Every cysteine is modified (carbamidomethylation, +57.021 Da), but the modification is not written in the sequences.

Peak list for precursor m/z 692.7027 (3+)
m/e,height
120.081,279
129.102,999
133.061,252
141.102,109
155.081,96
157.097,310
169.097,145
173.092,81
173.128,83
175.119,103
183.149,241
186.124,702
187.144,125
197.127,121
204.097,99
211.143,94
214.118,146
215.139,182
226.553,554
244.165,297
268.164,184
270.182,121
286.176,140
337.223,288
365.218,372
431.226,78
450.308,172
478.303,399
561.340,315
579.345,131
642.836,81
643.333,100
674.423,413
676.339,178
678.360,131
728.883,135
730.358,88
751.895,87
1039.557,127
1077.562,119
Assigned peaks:
120.081 F immonium
129.102 a(2)
133.061 y(1)
157.097 b(2)
204.097 y(2)
268.164 int(LTA-H2O)
270.182 b(3)
286.176 int(LTA)
730.358 y(6)
1039.557 y(9)
First choice: GVLTAIMVDHPVIHLEFAN
Probability: 0.80
Also possible: none of these (prob. 0.20)

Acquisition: Species: Fervidobacterium pennivorans DSM 9078. Sample details: strain: DSM 9078; genome: CP003260. The digesting enzyme was trypsin. The experiment used Orbitrap Exploris 480 as its mass spectrometer.